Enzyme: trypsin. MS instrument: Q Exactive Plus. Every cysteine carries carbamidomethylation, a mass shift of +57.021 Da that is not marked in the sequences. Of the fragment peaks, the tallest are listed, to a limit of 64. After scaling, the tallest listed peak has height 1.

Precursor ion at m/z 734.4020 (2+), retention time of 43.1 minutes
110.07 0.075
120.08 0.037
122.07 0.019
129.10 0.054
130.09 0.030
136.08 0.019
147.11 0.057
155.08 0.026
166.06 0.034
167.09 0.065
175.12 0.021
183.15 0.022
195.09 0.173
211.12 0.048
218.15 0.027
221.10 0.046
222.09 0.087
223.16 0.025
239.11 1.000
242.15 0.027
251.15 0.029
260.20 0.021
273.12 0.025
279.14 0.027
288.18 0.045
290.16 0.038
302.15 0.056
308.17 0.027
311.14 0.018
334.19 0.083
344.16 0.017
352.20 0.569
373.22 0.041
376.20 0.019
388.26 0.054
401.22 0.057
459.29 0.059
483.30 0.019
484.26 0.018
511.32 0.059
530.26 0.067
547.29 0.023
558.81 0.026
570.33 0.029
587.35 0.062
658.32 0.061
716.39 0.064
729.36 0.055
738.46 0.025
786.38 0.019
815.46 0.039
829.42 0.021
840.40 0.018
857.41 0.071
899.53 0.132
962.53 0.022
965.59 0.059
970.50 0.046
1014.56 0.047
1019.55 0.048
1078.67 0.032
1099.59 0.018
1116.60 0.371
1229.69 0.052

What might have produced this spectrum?
THLPGFVEQAGALK
Confidence in the match: confident
Other candidates: none

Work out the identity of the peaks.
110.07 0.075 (immonium H)
120.08 0.037 (immonium F)
122.07 0.019 (none)
129.10 0.054 (y1-H2O)
130.09 0.030 (y1-NH3)
136.08 0.019 (none)
147.11 0.057 (y1)
155.08 0.026 (int PG)
166.06 0.034 (none)
167.09 0.065 (none)
175.12 0.021 (none)
183.15 0.022 (none)
195.09 0.173 (none)
211.12 0.048 (a2)
218.15 0.027 (none)
221.10 0.046 (b2-H2O)
222.09 0.087 (none)
223.16 0.025 (int HL-CO)
239.11 1.000 (b2)
242.15 0.027 (int GAL)
251.15 0.029 (int HL)
260.20 0.021 (y2)
273.12 0.025 (none)
279.14 0.027 (none)
288.18 0.045 (none)
290.16 0.038 (none)
302.15 0.056 (int PGF)
308.17 0.027 (none)
311.14 0.018 (none)
334.19 0.083 (b3-H2O)
344.16 0.017 (none)
352.20 0.569 (b3)
373.22 0.041 (none)
376.20 0.019 (none)
388.26 0.054 (y4)
401.22 0.057 (int PGFV)
459.29 0.059 (y5)
483.30 0.019 (none)
484.26 0.018 (none)
511.32 0.059 (none)
530.26 0.067 (int PGFVE)
547.29 0.023 (none)
558.81 0.026 (y11^2+)
570.33 0.029 (none)
587.35 0.062 (y6)
658.32 0.061 (int PGFVEQ)
716.39 0.064 (y7)
729.36 0.055 (none)
738.46 0.025 (none)
786.38 0.019 (none)
815.46 0.039 (y8)
829.42 0.021 (none)
840.40 0.018 (none)
857.41 0.071 (none)
899.53 0.132 (none)
962.53 0.022 (y9)
965.59 0.059 (none)
970.50 0.046 (none)
1014.56 0.047 (none)
1019.55 0.048 (y10)
1078.67 0.032 (none)
1099.59 0.018 (none)
1116.60 0.371 (y11)
1229.69 0.052 (y12)

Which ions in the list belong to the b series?
b2 and b3.

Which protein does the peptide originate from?
Peroxiredoxin 5 (PRDX5, A0AC11B9Q9), residues 108 to 121; the same sequence is also encoded elsewhere (other genes: 1).

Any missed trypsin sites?
No site was missed.